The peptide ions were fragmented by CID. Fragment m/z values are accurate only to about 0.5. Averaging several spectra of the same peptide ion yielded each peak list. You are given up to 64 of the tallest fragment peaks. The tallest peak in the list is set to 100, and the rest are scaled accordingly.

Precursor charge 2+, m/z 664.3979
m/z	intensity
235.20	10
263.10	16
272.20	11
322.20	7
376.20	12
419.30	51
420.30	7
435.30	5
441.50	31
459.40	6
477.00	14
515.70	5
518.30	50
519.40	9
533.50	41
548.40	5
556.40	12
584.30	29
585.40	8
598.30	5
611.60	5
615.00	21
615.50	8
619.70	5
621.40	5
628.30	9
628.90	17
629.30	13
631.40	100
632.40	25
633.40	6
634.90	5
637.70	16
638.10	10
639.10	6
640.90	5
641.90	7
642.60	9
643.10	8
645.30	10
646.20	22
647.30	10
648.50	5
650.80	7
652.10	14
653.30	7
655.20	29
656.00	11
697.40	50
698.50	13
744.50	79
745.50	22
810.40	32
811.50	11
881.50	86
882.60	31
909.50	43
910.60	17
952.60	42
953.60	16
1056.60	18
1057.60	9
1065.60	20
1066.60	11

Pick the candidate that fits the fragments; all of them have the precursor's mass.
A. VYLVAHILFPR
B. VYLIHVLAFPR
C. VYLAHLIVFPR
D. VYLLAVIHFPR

Candidate C.

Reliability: 99%
Assigned peaks:
* 631.40 = y(5)
* 881.50 = y(7)
* 744.50 = y(6)
* 419.30 = y(3)
* 518.30 = y(4)
* 697.40 = b(6)
* 909.50 = b(8)
* 952.60 = y(8)
* 533.50 = y(9) 2+
* 810.40 = b(7)
* 882.60 = y(7) M+1
* 441.50 = y(7) 2+
* 655.20 = precursor-H2O 2+
* 584.30 = b(5)
* 632.40 = y(5) M+1
* 745.50 = y(6) M+1
* 615.00 = y(10) 2+
* 1065.60 = y(9)
* 1056.60 = b(9)
* 910.60 = b(8) M+1
* 953.60 = y(8) M+1
* 263.10 = b(2)
* 477.00 = y(8) 2+
* 698.50 = b(6) M+1
* 376.20 = b(3)
* 272.20 = y(2)
* 811.50 = b(7) M+1
* 1066.60 = y(9) M+1
* 235.20 = a(2)
* 519.40 = y(4) M+1
* 1057.60 = b(9) M+1
* 585.40 = b(5) M+1
* 420.30 = y(3) M+1